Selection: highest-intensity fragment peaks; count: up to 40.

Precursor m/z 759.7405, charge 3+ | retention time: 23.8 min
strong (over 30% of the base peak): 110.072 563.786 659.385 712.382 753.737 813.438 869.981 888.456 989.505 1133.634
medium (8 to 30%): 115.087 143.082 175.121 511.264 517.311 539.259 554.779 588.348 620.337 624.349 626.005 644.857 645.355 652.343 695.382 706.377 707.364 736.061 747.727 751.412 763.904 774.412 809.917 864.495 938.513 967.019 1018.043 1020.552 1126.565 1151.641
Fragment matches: 175.121 -> y1 +R, 517.311 -> y5, 588.348 -> y6 +A, 659.385 -> y7 +A, 774.412 -> y8 +D, 888.456 -> y9 +N, 989.505 -> y10 +T, 1126.565 -> y11 +H, 563.786 -> y11++, 707.364 -> y14++ +SSL, 763.904 -> y15++ +L, 813.438 -> y16++ +V, 869.981 -> y17++ +L, 938.513 -> y18++ +H, 967.019 -> y19++ +G, 712.382 -> y21+++ +TT, 736.061 -> y22+++ +A, 143.082 -> b2 +AA, 539.259 -> b6, 652.343 -> b7 +L, 751.412 -> b8 +V, 864.495 -> b9 +L, 1151.641 -> b12 +SSL, 644.857 -> b13++ +H, 695.382 -> b14++ +T, 809.917 -> b16++ +ND, 554.779 -> y11-H2O++, 1020.552 -> b11-H2O, 1133.634 -> b12-H2O, 115.087 -> a2, 511.264 -> a6, 624.349 -> a7, 753.737 -> prec-H2O+++, 110.072 -> Imm-H, 645.355 -> b13++ iso1
Sequence: AATTGHLVLSSLHTNDAAGALTR
Reliability: very strong
Modifications: none; Molecular formula: C96H161N31O33; Calculated monoisotopic mass: 2276.1873 Da; Precursor mass error: +5.4 ppm; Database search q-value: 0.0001; Order not shown by the fragments: S10-L12, G19-T22

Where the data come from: The material is from Desulfofundulus sp. TPOSR. Proteins were digested with trypsin. Recorded with HCD fragmentation (instrument: Orbitrap Exploris 480).